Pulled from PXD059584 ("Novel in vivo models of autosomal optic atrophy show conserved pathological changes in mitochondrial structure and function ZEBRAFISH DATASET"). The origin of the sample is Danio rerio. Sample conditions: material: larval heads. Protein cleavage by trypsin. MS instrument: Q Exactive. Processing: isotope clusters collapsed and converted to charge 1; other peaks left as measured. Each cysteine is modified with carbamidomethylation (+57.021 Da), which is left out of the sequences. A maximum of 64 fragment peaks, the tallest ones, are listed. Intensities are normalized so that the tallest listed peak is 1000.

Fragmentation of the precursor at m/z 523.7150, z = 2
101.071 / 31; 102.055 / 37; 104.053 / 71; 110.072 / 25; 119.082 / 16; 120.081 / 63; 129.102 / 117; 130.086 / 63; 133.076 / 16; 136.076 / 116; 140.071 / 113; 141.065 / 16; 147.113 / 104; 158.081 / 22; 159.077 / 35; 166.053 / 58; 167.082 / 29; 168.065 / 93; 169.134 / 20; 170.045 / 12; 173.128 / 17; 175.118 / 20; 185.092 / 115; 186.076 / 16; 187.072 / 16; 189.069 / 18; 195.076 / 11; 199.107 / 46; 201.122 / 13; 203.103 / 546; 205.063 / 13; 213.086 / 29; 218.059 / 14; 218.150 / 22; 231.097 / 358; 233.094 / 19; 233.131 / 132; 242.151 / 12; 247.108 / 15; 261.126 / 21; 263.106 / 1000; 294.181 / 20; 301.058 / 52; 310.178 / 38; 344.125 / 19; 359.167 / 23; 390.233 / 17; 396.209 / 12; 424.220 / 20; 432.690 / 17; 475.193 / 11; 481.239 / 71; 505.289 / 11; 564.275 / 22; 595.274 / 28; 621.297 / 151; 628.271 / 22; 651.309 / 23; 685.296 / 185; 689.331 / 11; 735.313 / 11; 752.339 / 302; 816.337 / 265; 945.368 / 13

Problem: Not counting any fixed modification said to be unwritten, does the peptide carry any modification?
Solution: Yes, as follows: oxidation on M5.

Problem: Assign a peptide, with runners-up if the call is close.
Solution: TEMGM(+15.99)GNYK
Match probability: 90%

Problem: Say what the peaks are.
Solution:
m/z 102.055: immonium E
m/z 104.053: immonium M
m/z 129.102: y1-H2O
m/z 130.086: y1-NH3
m/z 136.076: immonium Y
m/z 147.113: y1
m/z 203.103: a2
m/z 213.086: b2-H2O
m/z 231.097: b2
m/z 310.178: y2
m/z 344.125: b3-H2O
m/z 424.220: y3
m/z 481.239: y4
m/z 564.275: y5-CH4SO
m/z 621.297: y6-CH4SO
m/z 628.271: y5
m/z 685.296: y6
m/z 752.339: y7-CH4SO
m/z 816.337: y7

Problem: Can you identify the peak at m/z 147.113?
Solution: Identity of m/z 147.113: y1 - the last residue (K), charge 1+.

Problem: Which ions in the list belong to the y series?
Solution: y1, y2, y3, y4, y5, y6 and y7.

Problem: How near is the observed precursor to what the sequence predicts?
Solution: The expected m/z is 523.7177, making the error -5.2 ppm.

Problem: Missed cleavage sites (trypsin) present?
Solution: None were missed.